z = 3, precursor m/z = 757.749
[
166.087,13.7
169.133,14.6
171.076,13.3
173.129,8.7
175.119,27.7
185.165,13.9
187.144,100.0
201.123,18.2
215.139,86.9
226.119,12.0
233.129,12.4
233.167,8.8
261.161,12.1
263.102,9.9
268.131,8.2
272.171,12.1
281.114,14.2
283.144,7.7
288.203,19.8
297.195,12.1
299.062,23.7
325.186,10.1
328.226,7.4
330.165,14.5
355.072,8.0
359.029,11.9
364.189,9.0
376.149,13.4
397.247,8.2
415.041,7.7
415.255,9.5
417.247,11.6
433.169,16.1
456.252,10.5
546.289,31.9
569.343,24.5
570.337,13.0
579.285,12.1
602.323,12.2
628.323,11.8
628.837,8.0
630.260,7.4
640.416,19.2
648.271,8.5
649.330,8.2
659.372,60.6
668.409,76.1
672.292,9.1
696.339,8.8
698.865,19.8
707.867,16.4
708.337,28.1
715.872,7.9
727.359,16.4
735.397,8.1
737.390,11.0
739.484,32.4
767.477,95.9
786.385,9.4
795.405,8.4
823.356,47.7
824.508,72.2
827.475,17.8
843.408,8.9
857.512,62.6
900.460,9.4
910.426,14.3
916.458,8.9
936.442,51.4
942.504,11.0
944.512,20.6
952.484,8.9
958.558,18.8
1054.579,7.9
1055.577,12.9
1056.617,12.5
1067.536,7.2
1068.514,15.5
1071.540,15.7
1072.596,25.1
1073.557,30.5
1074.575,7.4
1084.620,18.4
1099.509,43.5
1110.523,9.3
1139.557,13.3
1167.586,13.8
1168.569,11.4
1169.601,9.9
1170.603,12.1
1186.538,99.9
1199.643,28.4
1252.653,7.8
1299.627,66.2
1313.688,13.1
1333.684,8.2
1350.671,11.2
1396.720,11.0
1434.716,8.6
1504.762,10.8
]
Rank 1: RLGELVVGPYDNTVVLEELR
Match confidence: 0.99
Mods: none
Formula: C101H167N27O32
Explained intensity: 40%
Identified fragments: y1+ = 175.119 | y2+ = 288.203 | y3+ = 417.247 | y4+ = 546.289 | y5+ = 659.372 | y7+ = 857.512 | y8+ = 958.558 | y9+ = 1072.596 | y11+ = 1350.671 | y13+ = 1504.762 | b4+ = 456.252 | b5+ = 569.343 | b6+ = 668.409 | b7+ = 767.477 | b8+ = 824.508 | b10+ = 1084.620 | b11+ = 1199.643 | b12+ = 1313.688 | b13++ = 707.867 | y9-H2O+ = 1054.579 | y9-NH3+ = 1055.577 | y10-H2O+ = 1169.601 | y10-NH3+ = 1170.603 | y12-NH3++ = 715.872 | b13-H2O+ = 1396.720 | b13-H2O++ = 698.865 | a6+ = 640.416 | a7+ = 739.484 | a10+ = 1056.617 | internal PYD = 376.149 | internal GPYD = 433.169

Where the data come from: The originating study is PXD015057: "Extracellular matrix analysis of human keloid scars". Sample origin: Homo sapiens. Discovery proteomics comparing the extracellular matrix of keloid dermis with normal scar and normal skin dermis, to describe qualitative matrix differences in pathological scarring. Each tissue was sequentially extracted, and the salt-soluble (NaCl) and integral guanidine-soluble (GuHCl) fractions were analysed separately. Conditions of this sample: material: dermis (de-epithelialized skin); extract: 4 M guanidine hydrochloride (integral ECM fraction). Peptides were produced with trypsin as the protease. The peptides were measured on Q Exactive.